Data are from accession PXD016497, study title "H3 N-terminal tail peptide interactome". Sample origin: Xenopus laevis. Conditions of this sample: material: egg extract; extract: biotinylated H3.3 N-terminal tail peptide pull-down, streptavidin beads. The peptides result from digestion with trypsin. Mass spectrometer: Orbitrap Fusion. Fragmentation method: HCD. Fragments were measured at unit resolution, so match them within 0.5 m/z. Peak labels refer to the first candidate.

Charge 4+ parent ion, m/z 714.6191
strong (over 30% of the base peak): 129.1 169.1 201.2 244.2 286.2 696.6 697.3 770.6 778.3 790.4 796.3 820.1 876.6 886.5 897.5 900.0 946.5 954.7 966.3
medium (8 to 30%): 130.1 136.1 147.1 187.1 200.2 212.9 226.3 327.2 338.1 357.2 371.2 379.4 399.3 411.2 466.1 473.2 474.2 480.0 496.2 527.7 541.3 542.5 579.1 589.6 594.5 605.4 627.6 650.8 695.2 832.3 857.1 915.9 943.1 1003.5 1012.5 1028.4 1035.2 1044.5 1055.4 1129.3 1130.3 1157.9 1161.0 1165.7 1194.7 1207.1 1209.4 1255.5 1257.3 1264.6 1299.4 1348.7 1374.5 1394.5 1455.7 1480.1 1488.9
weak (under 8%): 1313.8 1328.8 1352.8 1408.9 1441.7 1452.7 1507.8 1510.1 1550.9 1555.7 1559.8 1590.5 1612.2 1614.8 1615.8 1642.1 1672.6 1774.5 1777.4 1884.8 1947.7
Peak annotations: {"y2 +YR": 338.1, "y3++ +I": 226.3, "y9": 1044.5, "y13": 1452.7, "y14++ +S": 770.6, "y19++": 1028.4, "y22+++ +QDS": 796.3, "y23+++ +A": 820.1, "y25+++ +GL": 876.6, "b3 +DLG": 286.2, "b4 +L": 399.3, "b21++": 1035.2, "b7-H2O": 695.2, "b18-H2O++": 897.5, "a2": 201.2, "a4": 371.2, "y4 or y10++": 579.1, "imm(Y)": 136.1}
Best match: DLGLAQDSATDTKSPTPLGSLAHQIYR
Reliability: 0.99
Not ruled out: nothing close
Modifications: none | Formula: C123H199N35O43 | Mass error: +0.4 ppm | Explained intensity: 28% | Neutral mass: 2854.447 Da